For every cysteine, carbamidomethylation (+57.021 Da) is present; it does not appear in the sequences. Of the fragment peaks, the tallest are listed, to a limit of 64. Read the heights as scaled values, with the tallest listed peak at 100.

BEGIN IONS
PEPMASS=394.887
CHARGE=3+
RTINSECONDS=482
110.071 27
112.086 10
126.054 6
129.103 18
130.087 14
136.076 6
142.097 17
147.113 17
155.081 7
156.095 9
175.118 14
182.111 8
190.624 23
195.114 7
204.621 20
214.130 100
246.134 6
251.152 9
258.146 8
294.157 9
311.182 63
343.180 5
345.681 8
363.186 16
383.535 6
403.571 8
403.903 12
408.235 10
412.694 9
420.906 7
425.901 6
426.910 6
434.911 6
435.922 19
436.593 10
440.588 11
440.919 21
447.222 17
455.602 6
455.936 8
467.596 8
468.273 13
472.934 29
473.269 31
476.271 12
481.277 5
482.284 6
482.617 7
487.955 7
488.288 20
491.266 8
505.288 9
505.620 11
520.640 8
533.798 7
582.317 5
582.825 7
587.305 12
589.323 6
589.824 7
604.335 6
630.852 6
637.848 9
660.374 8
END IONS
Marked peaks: 110.07 is immonium H | 129.10 is y1-H2O | 147.11 is y1 | 363.19 is y3 | 130.09 is y1-NH3 | 476.27 is y4 | 587.31 is y5-NH3 | 294.16 is y5-NH3²⁺ | 258.15 is y2-H2O | 345.68 is b6-NH3²⁺ | 491.27 is b4-NH3 | 246.13 is b4-NH3²⁺ | 604.34 is y5
Proposed peptide: KLHEAQLSEK (90%)
Calculated mass: 1181.6404 Da; Bonds covered: 4 of 9; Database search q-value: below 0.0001; Measured neutral mass: 1181.639 Da

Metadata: Species sampled: Bos taurus. Conditions of this sample: strain: Holstein; material: rumen epithelium. Protein cleavage by trypsin. Data were collected with HCD fragmentation on Q Exactive HF.